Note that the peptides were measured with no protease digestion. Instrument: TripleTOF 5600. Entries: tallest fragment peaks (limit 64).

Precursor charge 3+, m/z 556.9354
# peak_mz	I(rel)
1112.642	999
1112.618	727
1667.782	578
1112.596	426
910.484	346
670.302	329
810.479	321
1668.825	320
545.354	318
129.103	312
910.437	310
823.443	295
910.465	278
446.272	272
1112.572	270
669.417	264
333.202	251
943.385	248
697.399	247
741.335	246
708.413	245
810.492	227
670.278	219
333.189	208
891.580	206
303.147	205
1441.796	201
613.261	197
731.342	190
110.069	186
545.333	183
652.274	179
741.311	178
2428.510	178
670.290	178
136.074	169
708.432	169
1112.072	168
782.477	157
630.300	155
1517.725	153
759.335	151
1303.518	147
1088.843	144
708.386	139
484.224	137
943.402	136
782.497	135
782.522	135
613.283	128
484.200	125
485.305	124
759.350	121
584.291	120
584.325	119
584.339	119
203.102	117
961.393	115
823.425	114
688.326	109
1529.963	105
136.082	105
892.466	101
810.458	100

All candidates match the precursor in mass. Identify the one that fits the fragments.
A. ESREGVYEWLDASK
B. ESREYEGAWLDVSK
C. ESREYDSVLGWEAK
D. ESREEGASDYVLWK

D

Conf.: high
Peak annotations: 129.103 -> y1-18 | 136.074 -> Y immonium | 333.189 -> y2 | 446.272 -> y3 | 484.224 -> b4-18 | 545.354 -> y4 | 584.291 -> y10^2+ | 613.261 -> b5-18 | 670.278 -> b6-18 | 708.413 -> y5 | 731.342 -> a7 | 741.311 -> b7-18 | 759.335 -> b7 | 823.443 -> y6 | 892.466 -> y7-18 | 910.465 -> y7 | 943.385 -> b9-18 | 961.393 -> b9